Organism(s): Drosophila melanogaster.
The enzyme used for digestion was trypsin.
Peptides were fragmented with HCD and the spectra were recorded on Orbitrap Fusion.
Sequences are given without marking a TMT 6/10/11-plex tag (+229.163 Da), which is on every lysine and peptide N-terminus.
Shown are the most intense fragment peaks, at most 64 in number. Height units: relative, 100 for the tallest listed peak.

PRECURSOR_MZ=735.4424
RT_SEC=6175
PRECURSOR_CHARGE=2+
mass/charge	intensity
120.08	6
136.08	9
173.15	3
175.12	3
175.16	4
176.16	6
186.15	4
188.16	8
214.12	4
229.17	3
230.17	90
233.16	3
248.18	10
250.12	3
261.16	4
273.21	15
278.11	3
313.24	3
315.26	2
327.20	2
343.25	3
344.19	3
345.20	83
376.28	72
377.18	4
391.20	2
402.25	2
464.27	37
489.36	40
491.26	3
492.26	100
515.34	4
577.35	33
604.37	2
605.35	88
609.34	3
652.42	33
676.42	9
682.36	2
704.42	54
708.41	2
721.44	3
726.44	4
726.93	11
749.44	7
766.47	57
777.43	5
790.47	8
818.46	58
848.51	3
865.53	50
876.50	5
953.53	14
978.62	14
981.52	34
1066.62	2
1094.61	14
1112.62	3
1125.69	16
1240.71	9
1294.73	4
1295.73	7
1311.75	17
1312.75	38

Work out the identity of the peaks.
376.28,y1 +K
489.36,y2 +L
652.42,y3 +Y
766.47,y4 +N
865.53,y5 +V
978.62,y6 +I
1125.69,y7 +F
345.20,b1 +D
492.26,b2 +F
605.35,b3 +I
704.42,b4 +V
818.46,b5 +N
981.52,b6 +Y
1094.61,b7 +L
749.44,y4-17
848.51,y5-17
464.27,a2
577.35,a3
676.42,a4
790.47,a5
953.53,a6
1066.62,a7
726.44,precursor-18^2
726.93,precursor-17^2
214.12,VN internal
233.16,FI-28 internal
250.12,NY-28 internal
261.16,FI internal
278.11,NY internal
327.20,IVN internal
377.18,VNY internal
391.20,NYL internal
120.08,immonium F
136.08,immonium Y
230.17,intact tag

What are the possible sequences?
{"DFIVNYLK": "very strong"}

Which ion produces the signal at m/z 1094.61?
You are looking at b7 at m/z 1094.61, which corresponds to the first 7 residues (DFIVNYL), charge 1+.

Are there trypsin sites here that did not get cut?
None present.